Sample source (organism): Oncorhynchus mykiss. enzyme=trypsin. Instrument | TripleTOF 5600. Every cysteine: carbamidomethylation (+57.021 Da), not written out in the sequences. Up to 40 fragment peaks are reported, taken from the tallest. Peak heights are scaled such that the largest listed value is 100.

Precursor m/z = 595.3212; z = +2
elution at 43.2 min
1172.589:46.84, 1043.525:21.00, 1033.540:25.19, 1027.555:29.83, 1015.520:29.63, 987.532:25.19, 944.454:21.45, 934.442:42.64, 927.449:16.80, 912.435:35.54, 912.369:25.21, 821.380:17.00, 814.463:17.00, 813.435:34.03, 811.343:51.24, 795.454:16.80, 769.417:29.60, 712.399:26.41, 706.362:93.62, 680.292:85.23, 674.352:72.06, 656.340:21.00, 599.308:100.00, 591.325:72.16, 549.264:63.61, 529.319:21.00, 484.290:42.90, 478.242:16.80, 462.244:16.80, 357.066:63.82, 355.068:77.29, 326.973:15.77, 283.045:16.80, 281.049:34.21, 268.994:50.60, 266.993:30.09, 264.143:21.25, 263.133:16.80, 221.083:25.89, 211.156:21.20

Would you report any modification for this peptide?
Nope.

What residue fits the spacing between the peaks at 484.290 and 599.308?
Observed difference: 115.018. Matching residue: aspartate (D). Residue mass: 115.027.

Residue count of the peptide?
It contains 10 residues.

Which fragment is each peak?
599.308: b5
706.362: y6
591.325: y5
484.290: b4
813.435: b7
1015.520: b9
712.399: b6
987.532: a9
1033.540: y9
821.380: y7
478.242: y4
927.449: b8-NH3

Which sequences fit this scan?
RVLDDLTMAR (prob. 99%)

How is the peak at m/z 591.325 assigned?
The ion observed at m/z 591.325 is y5. It represents the last 5 residues (LTMAR), charge 1+.

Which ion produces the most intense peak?
Assignment for m/z 599.308: b5, i.e. the first 5 residues (RVLDD), charge 1+.